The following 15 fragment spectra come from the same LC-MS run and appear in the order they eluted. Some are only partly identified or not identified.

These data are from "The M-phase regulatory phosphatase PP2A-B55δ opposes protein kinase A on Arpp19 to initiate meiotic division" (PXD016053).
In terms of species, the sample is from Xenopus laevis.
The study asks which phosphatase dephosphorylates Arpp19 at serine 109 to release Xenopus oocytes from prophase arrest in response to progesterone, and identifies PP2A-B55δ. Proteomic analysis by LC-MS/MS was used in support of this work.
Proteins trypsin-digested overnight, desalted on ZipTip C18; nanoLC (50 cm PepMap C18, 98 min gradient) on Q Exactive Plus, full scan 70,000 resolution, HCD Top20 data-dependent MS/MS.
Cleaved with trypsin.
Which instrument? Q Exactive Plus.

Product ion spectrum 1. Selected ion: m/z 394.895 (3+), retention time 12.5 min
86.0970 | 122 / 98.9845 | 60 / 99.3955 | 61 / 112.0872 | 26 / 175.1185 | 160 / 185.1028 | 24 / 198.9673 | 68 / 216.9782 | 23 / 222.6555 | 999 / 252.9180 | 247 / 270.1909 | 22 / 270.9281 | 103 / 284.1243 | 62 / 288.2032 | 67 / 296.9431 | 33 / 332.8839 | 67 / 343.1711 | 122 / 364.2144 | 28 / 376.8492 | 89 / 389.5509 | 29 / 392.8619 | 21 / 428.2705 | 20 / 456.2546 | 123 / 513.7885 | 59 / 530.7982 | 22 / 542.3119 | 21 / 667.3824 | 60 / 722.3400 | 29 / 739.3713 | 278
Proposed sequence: RGEIPADLRR - very strong, 99%
Protein: NSFL1 cofactor p47 (nsfl1c.L, Q7ZYT4)
Organism: Xenopus laevis
Stretches of unproven order: G2-E3, P5-D7, L8-R9
Peak identities: 222.6555: y3++; 739.3713: b7; 175.1185: y1; 456.2546: b4; 343.1711: b3; 86.0970: imm(L/I); 284.1243: int PAD; 513.7885: y9++; 722.3400: b7-NH3; 364.2144: y6++; 112.0872: imm(R-NH3); 270.1909: int LR

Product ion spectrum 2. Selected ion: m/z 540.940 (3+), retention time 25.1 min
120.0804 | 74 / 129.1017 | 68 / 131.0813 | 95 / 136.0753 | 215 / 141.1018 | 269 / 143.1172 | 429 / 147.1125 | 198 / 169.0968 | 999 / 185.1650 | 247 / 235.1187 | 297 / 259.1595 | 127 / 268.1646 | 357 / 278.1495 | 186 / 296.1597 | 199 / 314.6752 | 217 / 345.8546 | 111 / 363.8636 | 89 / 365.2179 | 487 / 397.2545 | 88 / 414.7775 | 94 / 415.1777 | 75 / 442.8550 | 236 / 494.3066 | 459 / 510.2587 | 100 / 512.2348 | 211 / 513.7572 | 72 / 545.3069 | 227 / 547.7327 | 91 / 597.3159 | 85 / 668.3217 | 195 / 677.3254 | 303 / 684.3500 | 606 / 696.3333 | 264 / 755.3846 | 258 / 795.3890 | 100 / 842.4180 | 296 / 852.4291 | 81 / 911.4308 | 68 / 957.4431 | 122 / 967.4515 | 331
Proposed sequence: PAVPPTTDSASCPHLK - very strong, 99%
Stretches of unproven order: P1-A2, P5-T7, H14-L15
Peak identities: 169.0968: b2; 684.3500: y6; 365.2179: b4; 494.3066: y4; 268.1646: b3; 677.3254: y13++; 235.1187: int PH; 842.4180: y8; 141.1018: a2; 755.3846: y7; 545.3069: b6-H2O; 512.2348: int PPTTD; 296.1597: int PPT; 147.1125: y1; 668.3217: y13-H2O++; 278.1495: int PPT-H2O; 957.4431: y9; 397.2545: y3; 597.3159: y5; 129.1017: y1-H2O

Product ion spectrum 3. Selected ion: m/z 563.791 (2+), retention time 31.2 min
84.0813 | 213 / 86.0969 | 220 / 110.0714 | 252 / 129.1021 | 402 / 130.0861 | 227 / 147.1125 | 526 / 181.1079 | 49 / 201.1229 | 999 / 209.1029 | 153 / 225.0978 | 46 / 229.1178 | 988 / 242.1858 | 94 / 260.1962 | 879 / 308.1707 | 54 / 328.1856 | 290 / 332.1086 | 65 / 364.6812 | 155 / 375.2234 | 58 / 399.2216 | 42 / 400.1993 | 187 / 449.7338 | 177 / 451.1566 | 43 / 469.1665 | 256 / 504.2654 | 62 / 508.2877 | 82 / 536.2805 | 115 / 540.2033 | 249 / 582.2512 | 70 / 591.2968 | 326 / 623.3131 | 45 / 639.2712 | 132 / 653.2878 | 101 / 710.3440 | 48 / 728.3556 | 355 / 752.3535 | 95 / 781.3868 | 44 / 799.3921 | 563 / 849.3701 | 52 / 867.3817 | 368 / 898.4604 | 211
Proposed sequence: DLVAHSEDLK - very strong, 99%
Stretches of unproven order: D1-L2
Peak identities: 201.1229: a2; 229.1178: b2; 260.1962: y2; 799.3921: y7; 147.1125: y1; 129.1021: y1-H2O; 867.3817: b8; 728.3556: y6; 591.2968: y5; 328.1856: b3; 469.1665: int HSED; 110.0714: imm(H); 130.0861: y1-NH3; 86.0969: imm(L/I); 84.0813: imm(K-NH3); 898.4604: y8; 400.1993: y7++; 449.7338: y8++; 364.6812: y6++; 209.1029: int AH; 536.2805: b5; 752.3535: b7; 242.1858: y2-H2O; 508.2877: a5; 332.1086: int SED; 504.2654: y4; 375.2234: y3; 308.1707: int VAH; 849.3701: b8-H2O; 181.1079: int AH-CO; 710.3440: y6-H2O; 225.0978: int HS; 623.3131: b6; 781.3868: y7-H2O; 399.2216: b4

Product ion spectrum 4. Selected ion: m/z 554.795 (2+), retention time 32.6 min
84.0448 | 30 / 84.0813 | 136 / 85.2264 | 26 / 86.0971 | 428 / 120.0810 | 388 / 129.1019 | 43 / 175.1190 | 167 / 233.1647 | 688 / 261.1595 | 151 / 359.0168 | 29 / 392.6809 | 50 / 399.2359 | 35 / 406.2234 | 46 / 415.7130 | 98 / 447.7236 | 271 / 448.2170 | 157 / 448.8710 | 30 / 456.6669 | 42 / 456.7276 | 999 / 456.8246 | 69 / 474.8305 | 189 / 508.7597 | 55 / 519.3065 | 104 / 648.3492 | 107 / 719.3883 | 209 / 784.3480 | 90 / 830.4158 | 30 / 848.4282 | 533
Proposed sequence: FIEAELCKR - very strong, 99%
Stretches of unproven order: F1-I2, C7-K8
Peak identities: 233.1647: a2; 848.4282: y7; 86.0971: imm(L/I); 120.0810: imm(F); 719.3883: y6; 175.1190: y1; 261.1595: b2; 84.0813: imm(K-NH3); 648.3492: y5; 519.3065: y4; 415.7130: y7-H2O++; 406.2234: y3; 830.4158: y7-H2O; 84.0448: imm(E-H2O)

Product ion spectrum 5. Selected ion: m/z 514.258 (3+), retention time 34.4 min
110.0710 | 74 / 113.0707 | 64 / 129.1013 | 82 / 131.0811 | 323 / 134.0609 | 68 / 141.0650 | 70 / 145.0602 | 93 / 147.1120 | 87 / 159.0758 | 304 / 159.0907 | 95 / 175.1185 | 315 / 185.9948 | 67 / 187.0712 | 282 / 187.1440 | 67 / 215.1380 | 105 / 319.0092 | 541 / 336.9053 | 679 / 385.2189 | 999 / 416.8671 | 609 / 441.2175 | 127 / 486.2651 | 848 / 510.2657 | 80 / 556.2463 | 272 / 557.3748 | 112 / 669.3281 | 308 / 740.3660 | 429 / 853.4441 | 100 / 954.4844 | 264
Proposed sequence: ASGEELTIALDEHR - very strong, 99%
Protein: E3 ubiquitin-protein ligase (wwp2.S, A0A1L8GER6)
Organism: Xenopus laevis
Stretches of unproven order: A1-S2, G3-L6, E12-H13
Peak identities: 740.3660: y6; 131.0811: a2; 175.1185: y1; 669.3281: y5; 159.0758: b2; 556.2463: y4; 954.4844: y8; 441.2175: y3; 853.4441: y7; 110.0710: imm(H); 141.0650: b2-H2O

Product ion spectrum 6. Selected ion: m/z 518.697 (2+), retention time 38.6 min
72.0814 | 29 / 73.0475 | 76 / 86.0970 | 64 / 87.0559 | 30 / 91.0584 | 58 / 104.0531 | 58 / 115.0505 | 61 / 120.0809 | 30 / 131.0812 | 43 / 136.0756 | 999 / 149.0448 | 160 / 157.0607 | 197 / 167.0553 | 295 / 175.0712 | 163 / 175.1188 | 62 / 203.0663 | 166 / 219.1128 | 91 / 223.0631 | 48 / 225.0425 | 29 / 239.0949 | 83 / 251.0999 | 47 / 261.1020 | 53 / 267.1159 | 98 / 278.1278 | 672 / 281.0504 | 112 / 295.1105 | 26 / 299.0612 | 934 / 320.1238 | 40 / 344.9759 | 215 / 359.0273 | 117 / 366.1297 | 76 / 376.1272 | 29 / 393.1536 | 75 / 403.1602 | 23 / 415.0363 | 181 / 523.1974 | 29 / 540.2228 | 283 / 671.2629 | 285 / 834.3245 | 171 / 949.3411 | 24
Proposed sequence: SDYMFDCR - very strong, 99%
Stretches of unproven order: S1-D2
Peak identities: 136.0756: imm(Y); 278.1278: y2; 671.2629: y5; 540.2228: y4; 834.3245: y6; 203.0663: b2; 175.0712: a2; 267.1159: int YM-CO; 366.1297: b3; 393.1536: y3; 175.1188: y1; 104.0531: imm(M); 261.1020: y2-NH3; 120.0809: imm(F); 376.1272: y3-NH3; 523.1974: y4-NH3; 295.1105: int YM

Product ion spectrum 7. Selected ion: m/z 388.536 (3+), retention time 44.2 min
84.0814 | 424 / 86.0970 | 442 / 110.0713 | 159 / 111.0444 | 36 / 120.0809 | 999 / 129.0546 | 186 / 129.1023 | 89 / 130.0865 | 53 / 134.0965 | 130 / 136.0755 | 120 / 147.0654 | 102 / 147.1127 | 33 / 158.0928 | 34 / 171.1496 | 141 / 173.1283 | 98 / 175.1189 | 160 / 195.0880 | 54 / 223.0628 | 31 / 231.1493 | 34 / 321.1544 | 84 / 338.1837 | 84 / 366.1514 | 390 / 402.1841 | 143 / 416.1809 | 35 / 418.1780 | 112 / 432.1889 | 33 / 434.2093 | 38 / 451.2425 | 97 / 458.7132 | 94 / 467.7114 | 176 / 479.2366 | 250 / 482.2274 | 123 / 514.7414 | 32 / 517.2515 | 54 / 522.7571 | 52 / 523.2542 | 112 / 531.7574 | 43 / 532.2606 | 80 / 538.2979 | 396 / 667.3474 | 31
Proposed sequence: HGGNLFSLYR - very strong, 99%
Stretches of unproven order: H1-G2, G3-N4, S7-L8
Peak identities: 120.0809: imm(F); 86.0970: imm(L/I); 538.2979: y4; 366.1514: b4; 479.2366: b5; 175.1189: y1; 110.0713: imm(H); 136.0755: imm(Y); 451.2425: a5; 338.1837: y2; 321.1544: y2-NH3; 195.0880: b2; 158.0928: y1-NH3

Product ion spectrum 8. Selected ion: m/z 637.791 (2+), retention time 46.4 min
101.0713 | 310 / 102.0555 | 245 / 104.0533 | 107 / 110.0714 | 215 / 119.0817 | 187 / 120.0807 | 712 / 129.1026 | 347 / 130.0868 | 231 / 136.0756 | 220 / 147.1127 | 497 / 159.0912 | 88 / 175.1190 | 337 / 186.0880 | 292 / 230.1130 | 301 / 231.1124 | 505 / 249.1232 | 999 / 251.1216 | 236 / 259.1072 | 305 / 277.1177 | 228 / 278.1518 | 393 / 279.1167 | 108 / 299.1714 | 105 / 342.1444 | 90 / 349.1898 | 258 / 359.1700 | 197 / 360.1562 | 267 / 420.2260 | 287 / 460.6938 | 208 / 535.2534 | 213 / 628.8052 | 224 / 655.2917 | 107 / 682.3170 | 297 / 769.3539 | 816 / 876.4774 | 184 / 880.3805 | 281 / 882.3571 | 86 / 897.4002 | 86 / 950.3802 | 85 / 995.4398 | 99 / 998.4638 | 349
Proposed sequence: EFTQSFDAAMK - very strong, 99%
Stretches of unproven order: E1-F2, T3-Q4
Peak identities: 249.1232: a2; 769.3539: y7; 120.0807: imm(F); 147.1127: y1; 278.1518: y2; 998.4638: y9; 129.1026: y1-H2O; 101.0713: imm(Q); 259.1072: b2-H2O; 230.1130: int TQ; 682.3170: y6; 420.2260: y4; 880.3805: y8-NH3; 360.1562: b3-H2O; 349.1898: y3; 102.0555: a1; 130.0868: y1-NH3; 277.1177: b2; 535.2534: y5; 104.0533: imm(M)

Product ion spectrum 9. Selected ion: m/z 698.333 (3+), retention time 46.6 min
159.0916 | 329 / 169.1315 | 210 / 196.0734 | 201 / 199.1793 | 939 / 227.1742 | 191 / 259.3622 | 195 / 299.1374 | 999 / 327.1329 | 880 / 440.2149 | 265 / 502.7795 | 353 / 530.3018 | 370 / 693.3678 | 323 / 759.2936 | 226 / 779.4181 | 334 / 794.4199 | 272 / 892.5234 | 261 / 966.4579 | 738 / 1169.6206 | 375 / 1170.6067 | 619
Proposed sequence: YYLPVSSSTEGDTYQNLR - strong, 90%
Stretches of unproven order: P4-E10, G11-D12, Q15-R18
Peak identities: 299.1374: a2; 327.1329: b2; 966.4579: y8; 530.3018: y4; 693.3678: y5; 794.4199: y6; 440.2149: b3

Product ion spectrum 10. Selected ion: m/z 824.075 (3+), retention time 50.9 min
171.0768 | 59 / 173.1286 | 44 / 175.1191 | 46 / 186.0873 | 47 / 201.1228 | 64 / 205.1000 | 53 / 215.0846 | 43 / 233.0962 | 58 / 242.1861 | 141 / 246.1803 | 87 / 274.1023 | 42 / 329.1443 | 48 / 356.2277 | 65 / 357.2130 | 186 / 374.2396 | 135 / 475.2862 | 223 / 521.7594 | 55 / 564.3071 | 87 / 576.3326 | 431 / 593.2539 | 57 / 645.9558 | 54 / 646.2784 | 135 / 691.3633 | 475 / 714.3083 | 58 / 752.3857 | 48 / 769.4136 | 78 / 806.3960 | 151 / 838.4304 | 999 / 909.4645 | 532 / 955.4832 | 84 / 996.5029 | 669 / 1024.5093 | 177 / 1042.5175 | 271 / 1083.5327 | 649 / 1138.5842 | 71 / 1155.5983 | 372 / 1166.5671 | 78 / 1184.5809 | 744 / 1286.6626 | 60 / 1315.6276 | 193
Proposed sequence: LKDLNGQADSLMTSSAFDTTQVK - very strong, 99%
Stretches of unproven order: L1-K2, L4-Q7, A8-D9, V22-K23
Peak identities: 838.4304: y7; 1184.5809: y11; 996.5029: y9; 1083.5327: y10; 909.4645: y8; 691.3633: y6; 576.3326: y5; 1155.5983: b11; 1042.5175: b10; 475.2862: y4; 1315.6276: y12; 357.2130: b3; 1024.5093: b10-H2O; 242.1861: b2; 374.2396: y3; 246.1803: y2; 955.4832: b9; 769.4136: b7; 1166.5671: y11-H2O; 1138.5842: b11-NH3; 356.2277: y3-H2O; 201.1228: int SL; 233.0962: int MT; 521.7594: b10++; 205.1000: int MT-CO; 752.3857: b7-NH3; 186.0873: int GQ; 173.1286: int SL-CO; 215.0846: int MT-H2O; 274.1023: int ADS

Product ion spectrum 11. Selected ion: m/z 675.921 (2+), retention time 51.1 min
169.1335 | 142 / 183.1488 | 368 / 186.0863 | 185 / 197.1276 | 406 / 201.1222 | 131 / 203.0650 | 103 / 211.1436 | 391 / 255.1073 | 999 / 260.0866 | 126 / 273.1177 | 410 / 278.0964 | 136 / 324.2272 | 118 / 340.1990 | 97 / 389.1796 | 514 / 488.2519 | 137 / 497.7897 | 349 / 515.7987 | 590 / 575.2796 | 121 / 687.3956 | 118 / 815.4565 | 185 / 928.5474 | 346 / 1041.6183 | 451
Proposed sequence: VPILLQEQGIIK - strong, 90%
Stretches of unproven order: V1-P2, E7-K12
Peak identities: 1041.6183: y9; 197.1276: b2; 928.5474: y8; 815.4565: y7; 169.1335: a2; 324.2272: int PIL; 687.3956: y6

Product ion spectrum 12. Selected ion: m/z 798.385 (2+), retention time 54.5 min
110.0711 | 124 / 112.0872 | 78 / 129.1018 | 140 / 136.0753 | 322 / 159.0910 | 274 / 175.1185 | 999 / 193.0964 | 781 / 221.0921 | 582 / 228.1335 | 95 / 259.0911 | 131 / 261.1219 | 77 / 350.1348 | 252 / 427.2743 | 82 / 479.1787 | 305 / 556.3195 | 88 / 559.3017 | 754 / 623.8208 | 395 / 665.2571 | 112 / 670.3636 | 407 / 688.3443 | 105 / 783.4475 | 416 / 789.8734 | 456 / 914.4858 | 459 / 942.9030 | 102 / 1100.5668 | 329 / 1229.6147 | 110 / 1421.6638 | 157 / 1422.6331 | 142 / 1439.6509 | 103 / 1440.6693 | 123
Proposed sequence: GYEEWMLNEIRR - strong, 90%
Stretches of unproven order: G1-Y2, M6-R11
Peak identities: 175.1185: y1; 193.0964: a2; 559.3017: y8++; 221.0921: b2; 914.4858: y7-NH3; 789.8734: precursor-NH3++; 783.4475: y6-NH3; 670.3636: y5-NH3; 623.8208: y9++; 1100.5668: y8-NH3; 136.0753: imm(Y); 479.1787: b4; 159.0910: imm(W); 350.1348: b3; 1421.6638: b11; 259.0911: int EE; 665.2571: b5; 1229.6147: y9-NH3; 688.3443: y10++; 228.1335: int LN; 556.3195: y4-NH3; 427.2743: y3-NH3; 112.0872: imm(R-NH3)

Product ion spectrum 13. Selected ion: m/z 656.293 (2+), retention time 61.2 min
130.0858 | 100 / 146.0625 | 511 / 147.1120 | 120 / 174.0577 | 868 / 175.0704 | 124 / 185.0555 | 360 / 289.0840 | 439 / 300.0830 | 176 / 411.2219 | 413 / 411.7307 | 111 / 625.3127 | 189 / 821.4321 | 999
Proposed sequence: (ac)-MDSDPVSDYLK - very strong, 99%
Protein: Cysteine protease ATG4A (atg4a, Q6GPU1)
Organism: Xenopus laevis
Stretches of unproven order: S3-D4, P5-V6, S7-L10
Peak identities: 821.4321: y7; 174.0577: b1; 146.0625: a1; 289.0840: b2; 411.2219: y7++; 625.3127: y5; 147.1120: y1; 130.0858: y1-NH3

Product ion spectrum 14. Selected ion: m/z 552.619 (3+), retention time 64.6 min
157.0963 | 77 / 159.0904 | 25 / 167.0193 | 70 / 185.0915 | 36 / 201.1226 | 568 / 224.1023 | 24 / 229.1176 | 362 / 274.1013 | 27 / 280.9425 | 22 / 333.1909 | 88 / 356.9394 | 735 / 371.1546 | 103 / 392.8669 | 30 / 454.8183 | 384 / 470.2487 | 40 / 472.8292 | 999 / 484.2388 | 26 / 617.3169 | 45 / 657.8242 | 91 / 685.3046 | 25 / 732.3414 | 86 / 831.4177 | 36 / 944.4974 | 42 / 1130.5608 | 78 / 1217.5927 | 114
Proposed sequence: DLLPSGELVDFHWK - very strong, 99%
Stretches of unproven order: D1-L2, G6-E7, W13-K14
Peak identities: 201.1226: a2; 229.1176: b2; 1217.5927: y10; 371.1546: int PSGE; 657.8242: y11++; 333.1909: y2; 732.3414: y5; 1130.5608: y9; 617.3169: y4; 944.4974: y7; 470.2487: y3; 831.4177: y6; 274.1013: int SGE; 484.2388: int PSGEL; 159.0904: imm(W)

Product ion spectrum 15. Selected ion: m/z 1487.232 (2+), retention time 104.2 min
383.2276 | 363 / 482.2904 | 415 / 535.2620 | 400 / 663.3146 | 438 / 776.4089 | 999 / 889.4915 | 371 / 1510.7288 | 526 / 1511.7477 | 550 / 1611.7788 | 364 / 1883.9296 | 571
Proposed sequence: SLLSVFEEDAGTLTDYTNQLLQTMQR - weak, 60%; alternatively anything else - weak, 40%
Peak identities: 776.4089: b7; 1510.7288: y12; 663.3146: y5; 482.2904: b5-H2O; 535.2620: y4; 889.4915: y7; 1611.7788: y13; 383.2276: b4-H2O